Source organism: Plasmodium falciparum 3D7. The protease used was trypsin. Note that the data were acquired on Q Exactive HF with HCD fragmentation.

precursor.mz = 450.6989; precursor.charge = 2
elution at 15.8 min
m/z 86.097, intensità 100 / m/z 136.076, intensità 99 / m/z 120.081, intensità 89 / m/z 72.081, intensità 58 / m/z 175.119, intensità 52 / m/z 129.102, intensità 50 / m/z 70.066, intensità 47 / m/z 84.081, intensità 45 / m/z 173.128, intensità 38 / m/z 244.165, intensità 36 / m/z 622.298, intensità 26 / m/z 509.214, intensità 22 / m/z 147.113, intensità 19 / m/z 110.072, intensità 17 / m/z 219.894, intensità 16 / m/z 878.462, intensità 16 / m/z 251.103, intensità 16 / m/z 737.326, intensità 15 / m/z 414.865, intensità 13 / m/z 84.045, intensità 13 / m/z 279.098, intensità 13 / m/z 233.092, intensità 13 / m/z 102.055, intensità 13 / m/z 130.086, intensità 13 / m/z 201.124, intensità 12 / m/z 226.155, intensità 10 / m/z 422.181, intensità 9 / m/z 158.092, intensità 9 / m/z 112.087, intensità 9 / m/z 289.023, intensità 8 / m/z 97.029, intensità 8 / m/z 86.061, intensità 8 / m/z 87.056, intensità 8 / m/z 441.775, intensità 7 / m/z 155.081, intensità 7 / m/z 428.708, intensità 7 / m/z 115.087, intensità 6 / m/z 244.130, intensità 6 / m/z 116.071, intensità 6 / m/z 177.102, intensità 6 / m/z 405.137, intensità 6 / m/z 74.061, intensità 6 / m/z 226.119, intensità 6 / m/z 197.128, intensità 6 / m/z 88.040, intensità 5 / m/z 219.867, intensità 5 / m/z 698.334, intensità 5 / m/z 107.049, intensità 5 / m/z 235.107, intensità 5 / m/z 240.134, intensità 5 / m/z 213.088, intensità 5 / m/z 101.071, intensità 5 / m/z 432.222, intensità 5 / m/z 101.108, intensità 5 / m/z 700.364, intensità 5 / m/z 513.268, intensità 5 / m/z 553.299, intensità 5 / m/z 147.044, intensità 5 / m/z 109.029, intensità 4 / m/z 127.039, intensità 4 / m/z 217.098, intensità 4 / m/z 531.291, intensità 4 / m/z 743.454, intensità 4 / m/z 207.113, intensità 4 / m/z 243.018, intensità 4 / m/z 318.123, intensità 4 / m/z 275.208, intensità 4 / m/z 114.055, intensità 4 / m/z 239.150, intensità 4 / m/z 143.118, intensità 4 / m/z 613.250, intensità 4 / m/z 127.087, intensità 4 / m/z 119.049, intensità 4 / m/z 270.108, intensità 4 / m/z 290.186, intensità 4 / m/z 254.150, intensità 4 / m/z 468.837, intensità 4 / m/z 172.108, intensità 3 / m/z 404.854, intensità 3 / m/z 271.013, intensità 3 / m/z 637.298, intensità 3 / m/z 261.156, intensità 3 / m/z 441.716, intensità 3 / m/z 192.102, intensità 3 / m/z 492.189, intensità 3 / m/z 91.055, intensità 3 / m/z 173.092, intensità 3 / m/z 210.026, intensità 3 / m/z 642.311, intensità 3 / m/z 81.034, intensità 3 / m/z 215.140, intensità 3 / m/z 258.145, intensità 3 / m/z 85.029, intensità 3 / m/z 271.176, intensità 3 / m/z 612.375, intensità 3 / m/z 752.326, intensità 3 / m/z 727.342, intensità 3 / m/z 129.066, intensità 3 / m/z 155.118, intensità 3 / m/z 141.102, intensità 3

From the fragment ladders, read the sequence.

The 2+ precursor ion, m/z 450.6989, has neutral mass 899.383 Da.

From a start of water plus a proton (19.018), the y ions read from the C-terminal end:
y1 175.119: +156.101 = R
y3 422.181: +247.062 = possibly C(+57.02) + S (order not shown)
y4 509.214: +87.033 = S
y5 622.298: +113.084 = L/I
y6 737.326: +115.028 = D
Gap from the last y ion to MH+: 163.06 = Y

These singly charged ions give only part of the sequence: YDLS[247.062]R. Read L as L or I.

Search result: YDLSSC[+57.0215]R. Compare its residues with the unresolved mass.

The gap of 247.062 is SC[+57.0215], calculated 247.063.
Whole peptide: calculated 899.381 Da, measured 899.383.

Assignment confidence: confident
Interpreted peaks: {"86.10": "L/I immonium", "136.08": "Y immonium", "175.12": "y1", "622.30": "y5", "509.21": "y4", "251.10": "a2", "737.33": "y6", "279.10": "b2", "422.18": "y3", "158.09": "y1-NH3", "112.09": "R-NH3 immonium", "88.04": "D immonium", "318.12": "y2-NH3", "492.19": "y4-NH3"}